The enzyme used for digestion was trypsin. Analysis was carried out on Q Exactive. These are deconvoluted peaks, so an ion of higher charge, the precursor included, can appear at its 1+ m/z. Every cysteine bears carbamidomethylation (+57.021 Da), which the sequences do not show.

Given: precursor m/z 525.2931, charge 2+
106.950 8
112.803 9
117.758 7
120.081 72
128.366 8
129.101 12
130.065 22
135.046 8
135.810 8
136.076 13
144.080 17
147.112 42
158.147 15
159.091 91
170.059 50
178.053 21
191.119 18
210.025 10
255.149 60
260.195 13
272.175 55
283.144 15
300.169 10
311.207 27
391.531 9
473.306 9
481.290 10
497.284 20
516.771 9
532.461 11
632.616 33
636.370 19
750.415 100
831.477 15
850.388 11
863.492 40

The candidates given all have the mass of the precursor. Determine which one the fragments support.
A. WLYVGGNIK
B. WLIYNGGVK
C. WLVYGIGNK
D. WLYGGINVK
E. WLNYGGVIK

Option E, WLNYGGVIK. The number of matched b and y ions is 5 for A, 4 for B, 4 for C, 5 for D and 7 for E.

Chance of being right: 99%
Peak assignments: 750.42 y7, 159.09 imm(W), 272.18 a2, 147.11 y1, 863.49 y8, 636.37 y6, 260.20 y2, 136.08 imm(Y), 129.10 y1-H2O, 300.17 b2, 516.77 parent-NH3^2, 473.31 y5